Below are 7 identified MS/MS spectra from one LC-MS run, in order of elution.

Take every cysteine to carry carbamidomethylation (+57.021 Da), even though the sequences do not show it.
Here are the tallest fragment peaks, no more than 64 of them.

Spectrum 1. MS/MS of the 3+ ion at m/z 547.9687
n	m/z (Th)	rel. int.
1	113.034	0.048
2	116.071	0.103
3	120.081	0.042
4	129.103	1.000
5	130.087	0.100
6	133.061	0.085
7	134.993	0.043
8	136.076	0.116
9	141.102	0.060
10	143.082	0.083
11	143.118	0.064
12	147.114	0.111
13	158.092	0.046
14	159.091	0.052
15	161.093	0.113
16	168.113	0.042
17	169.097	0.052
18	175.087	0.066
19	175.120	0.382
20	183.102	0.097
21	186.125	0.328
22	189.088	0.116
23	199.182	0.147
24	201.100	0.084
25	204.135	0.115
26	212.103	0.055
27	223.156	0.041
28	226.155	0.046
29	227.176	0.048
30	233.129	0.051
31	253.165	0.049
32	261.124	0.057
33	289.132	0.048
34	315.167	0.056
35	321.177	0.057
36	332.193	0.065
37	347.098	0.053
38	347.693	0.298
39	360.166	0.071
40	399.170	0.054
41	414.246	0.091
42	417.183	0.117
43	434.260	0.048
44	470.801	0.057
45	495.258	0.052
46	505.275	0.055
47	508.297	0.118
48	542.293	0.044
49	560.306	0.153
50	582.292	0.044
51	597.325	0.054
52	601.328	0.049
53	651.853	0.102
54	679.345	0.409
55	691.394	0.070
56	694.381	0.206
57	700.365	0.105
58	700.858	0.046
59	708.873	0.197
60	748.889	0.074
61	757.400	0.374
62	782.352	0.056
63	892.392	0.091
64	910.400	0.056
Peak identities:
y(1) +R: 175.12
y(8)(2+): 508.30
y(10)(2+) +GE: 601.33
y(11)(2+) +T: 651.85
y(12)(2+) +N: 708.87
y(13)(2+) +P: 757.40
b(2) +KP: 226.16
y(1)-NH3: 158.09
y(5)-NH3: 691.39
y(12)-NH3(2+): 700.37
y(13)-NH3(2+): 748.89
precursor-NH3(3+): 542.29
immonium Y: 136.08
Rank 1: KPNTGEGHITYLRR, 90%

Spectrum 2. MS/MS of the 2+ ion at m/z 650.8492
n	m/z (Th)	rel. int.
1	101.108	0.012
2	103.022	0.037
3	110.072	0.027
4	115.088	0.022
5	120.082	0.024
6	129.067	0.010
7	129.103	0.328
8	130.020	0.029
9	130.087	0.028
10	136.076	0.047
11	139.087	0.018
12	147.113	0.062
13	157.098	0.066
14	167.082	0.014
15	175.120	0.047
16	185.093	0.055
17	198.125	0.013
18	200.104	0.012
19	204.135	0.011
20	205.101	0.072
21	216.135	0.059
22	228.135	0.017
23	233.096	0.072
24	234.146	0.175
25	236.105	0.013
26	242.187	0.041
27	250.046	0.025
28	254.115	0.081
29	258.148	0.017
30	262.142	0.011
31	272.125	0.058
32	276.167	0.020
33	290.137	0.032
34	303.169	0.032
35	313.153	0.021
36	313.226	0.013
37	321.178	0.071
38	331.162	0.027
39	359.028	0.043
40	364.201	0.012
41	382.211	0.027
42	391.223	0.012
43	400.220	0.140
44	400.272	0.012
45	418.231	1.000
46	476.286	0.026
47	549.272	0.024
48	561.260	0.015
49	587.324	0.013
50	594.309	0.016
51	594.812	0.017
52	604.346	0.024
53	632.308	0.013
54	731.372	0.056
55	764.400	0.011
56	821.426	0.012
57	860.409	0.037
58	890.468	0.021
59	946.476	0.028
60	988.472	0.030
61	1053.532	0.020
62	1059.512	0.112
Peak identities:
y(1) +R: 175.12
y(4) +EQE: 561.26
y(6) +GI: 731.37
y(7) +E: 860.41
y(8) +Q: 988.47
y(9) +A: 1059.51
y(10)(2+) +K: 594.31
b(2) +LK: 242.19
b(3) +A: 313.23
immonium K: 101.11
y(10)(2+) 13C: 594.81
Rank 1: LKAQEGIEQER, 90%
From protein: ATP synthase subunit b (atpF, A0A2C9CAF7)

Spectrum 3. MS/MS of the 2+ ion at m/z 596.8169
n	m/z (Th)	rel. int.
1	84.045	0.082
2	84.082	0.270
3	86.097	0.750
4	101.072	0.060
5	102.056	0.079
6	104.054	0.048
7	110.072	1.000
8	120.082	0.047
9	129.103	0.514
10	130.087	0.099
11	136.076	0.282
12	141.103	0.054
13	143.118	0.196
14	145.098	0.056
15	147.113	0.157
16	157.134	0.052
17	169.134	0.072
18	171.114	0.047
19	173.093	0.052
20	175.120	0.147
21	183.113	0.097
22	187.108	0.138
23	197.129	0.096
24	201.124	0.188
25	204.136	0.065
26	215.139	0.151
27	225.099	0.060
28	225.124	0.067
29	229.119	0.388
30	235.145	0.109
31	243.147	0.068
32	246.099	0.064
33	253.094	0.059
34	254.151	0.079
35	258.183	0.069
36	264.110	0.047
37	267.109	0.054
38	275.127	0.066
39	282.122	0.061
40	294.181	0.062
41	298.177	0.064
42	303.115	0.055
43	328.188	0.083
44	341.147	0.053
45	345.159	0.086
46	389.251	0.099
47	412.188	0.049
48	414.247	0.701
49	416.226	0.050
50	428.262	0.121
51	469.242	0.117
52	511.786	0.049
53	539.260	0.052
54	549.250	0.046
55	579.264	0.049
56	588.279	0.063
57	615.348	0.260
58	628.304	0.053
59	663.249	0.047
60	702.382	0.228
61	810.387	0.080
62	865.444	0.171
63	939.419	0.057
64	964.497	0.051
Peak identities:
y(1) +K: 147.11
y(3) +NK: 389.25
y(5) +PE: 615.35
y(6) +S: 702.38
y(7) +Y: 865.44
b(2) +LD: 229.12
b(3) +V: 328.19
y(1)-H2O: 129.10
y(1)-NH3: 130.09
y(2)-NH3: 258.18
a(2): 201.12
int(PEN): 341.15
int(PENK): 469.24
immonium E-H2O: 84.05
immonium K-NH3: 84.08
immonium L/I: 86.10
immonium E: 102.06
immonium Y: 136.08
Rank 1: LDVYSPENKK, 99%
From protein: Putative hydroxylamine oxidoreductase hao (hao, Q1Q5N7)

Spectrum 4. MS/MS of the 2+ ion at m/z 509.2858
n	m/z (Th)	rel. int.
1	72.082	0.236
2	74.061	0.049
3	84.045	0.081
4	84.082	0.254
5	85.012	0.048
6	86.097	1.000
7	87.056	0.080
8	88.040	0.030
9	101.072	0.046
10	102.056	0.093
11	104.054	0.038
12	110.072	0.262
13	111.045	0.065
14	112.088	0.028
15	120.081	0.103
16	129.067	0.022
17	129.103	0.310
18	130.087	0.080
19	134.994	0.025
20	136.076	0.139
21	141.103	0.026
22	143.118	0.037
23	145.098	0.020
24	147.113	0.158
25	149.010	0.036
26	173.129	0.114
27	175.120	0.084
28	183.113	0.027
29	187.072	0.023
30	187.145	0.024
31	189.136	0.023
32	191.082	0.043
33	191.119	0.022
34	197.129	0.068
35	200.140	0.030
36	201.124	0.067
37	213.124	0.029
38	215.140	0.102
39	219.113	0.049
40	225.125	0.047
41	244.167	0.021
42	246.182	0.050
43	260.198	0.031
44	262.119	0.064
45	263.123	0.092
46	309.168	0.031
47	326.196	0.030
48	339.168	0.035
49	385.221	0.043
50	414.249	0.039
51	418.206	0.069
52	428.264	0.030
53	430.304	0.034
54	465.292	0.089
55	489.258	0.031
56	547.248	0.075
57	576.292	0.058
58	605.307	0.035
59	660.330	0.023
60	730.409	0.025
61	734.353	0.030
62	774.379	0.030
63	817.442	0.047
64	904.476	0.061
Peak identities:
y(1) +K: 147.11
y(2) +L: 260.20
y(4) +GL: 430.30
y(7) +GNE: 730.41
y(8) +S: 817.44
y(9) +S: 904.48
b(2) +IS: 201.12
y(1)-H2O: 129.10
y(1)-NH3: 130.09
b(2)-H2O: 183.11
a(2): 173.13
immonium E-H2O: 84.05
immonium K-NH3: 84.08
immonium L/I: 86.10
immonium N: 87.06
immonium E: 102.06
Rank 1: ISSGNEGLLK, 99%

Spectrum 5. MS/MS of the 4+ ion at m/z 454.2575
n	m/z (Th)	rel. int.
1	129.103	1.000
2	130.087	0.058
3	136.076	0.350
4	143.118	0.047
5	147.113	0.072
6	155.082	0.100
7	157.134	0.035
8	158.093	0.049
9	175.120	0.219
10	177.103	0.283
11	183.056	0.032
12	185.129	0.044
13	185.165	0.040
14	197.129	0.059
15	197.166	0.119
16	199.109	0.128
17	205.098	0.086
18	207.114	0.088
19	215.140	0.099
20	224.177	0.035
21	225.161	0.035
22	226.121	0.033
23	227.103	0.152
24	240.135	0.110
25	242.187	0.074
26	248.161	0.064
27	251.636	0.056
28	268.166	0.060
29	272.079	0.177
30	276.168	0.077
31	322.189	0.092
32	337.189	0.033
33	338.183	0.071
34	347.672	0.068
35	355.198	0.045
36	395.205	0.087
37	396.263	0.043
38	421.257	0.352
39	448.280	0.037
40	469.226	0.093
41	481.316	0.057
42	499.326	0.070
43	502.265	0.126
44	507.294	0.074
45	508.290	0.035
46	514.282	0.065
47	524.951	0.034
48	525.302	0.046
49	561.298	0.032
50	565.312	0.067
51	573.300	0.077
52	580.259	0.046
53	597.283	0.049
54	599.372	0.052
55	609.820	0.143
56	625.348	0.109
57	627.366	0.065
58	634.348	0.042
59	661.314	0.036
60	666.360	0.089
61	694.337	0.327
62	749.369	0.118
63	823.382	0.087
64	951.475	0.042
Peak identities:
y(1) +R: 175.12
y(2) +Y: 338.18
y(3) +M: 469.23
y(4) +Q: 597.28
y(5) +P: 694.34
y(5)(2+): 347.67
y(6) +E: 823.38
y(7) +K: 951.48
y(9)(2+) +GL: 561.30
y(10)(2+) +P: 609.82
y(13)(3+) +PEK: 524.95
b(2) +KL: 242.19
y(1)-NH3: 158.09
y(4)-NH3: 580.26
b(2)-H2O: 224.18
b(2)-NH3: 225.16
int(PGL): 268.17
int(PEK-H2O): 337.19
int(PEK): 355.20
int(KPGL): 396.26
int(PGLKE): 525.30
immonium Y: 136.08
Rank 1: KLPEKPGLKEPQMYR, 99%

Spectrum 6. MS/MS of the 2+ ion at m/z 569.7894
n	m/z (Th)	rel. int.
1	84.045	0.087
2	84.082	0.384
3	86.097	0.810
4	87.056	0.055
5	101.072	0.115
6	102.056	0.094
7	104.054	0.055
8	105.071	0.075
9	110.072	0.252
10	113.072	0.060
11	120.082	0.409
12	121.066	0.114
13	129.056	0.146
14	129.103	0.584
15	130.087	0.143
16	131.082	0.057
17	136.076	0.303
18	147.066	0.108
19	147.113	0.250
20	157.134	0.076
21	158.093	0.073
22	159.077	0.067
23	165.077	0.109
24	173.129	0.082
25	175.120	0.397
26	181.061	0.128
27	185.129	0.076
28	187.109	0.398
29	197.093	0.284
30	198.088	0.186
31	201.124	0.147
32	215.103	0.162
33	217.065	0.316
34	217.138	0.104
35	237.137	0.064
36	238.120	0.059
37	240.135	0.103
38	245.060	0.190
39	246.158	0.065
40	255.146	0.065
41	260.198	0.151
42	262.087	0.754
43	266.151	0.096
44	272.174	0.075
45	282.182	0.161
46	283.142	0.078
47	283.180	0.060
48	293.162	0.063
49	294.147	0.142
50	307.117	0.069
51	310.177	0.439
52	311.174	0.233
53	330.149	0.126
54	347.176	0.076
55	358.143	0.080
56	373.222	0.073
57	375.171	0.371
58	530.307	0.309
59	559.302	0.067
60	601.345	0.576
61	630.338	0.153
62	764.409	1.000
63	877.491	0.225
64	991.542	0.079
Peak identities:
y(1) +R: 175.12
y(2) +A: 246.16
y(5) +GNL: 530.31
y(6) +A: 601.35
y(7) +Y: 764.41
y(8) +I: 877.49
y(9) +N: 991.54
b(2) +M[Oxidation]N: 262.09
b(3) +I: 375.17
y(1)-NH3: 158.09
b(2)-CH4SO: 198.09
b(2)-NH3: 245.06
b(3)-CH4SO: 311.17
b(3)-NH3: 358.14
a(3): 347.18
int(LA-CO): 157.13
int(LA): 185.13
immonium L/I: 86.10
immonium N: 87.06
immonium M: 104.05
immonium Y: 136.08
Rank 1: M[Oxidation]NIYAGNLAR, 99%
From protein: RNA binding protein (rdb1, Q1PYP7)

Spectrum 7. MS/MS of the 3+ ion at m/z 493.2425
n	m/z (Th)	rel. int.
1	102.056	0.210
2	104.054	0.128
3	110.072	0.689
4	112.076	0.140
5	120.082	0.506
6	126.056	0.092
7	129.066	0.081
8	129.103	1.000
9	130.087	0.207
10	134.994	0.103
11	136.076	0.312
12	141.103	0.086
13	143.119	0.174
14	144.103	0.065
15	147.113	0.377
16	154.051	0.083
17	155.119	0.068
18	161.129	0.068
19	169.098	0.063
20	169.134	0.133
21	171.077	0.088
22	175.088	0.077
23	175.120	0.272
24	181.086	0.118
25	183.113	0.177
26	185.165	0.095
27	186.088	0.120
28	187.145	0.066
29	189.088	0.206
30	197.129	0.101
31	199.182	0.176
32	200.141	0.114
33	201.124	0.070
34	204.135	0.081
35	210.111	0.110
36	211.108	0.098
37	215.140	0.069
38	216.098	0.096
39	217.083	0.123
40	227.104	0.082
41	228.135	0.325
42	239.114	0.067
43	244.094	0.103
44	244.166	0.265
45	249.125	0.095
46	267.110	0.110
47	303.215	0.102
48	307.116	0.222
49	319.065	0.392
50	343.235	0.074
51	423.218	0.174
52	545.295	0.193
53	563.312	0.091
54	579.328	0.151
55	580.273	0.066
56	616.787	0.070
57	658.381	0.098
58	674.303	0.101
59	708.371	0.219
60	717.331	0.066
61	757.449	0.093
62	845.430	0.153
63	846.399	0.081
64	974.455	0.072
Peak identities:
y(1) +K: 147.11
y(2) +R: 303.22
y(4) +FE: 579.33
y(5) +E: 708.37
y(6) +H: 845.43
y(6)(2+): 423.22
b(2) +LN: 228.14
y(1)-H2O: 129.10
y(1)-NH3: 130.09
y(9)-H2O(2+): 616.79
y(10)-NH3(2+): 674.30
b(2)-NH3: 211.11
a(2): 200.14
immonium E: 102.06
immonium H: 110.07
immonium F: 120.08
Rank 1: LNEFEHEFERK, 99%

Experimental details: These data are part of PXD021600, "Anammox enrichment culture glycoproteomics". Species listed for the study: Candidatus Kuenenia stuttgartensis and Candidatus Brocadia sapporoensis. Sample conditions: material: enrichment culture biomass. Digested with trypsin. Recorded with HCD fragmentation (instrument: Q Exactive).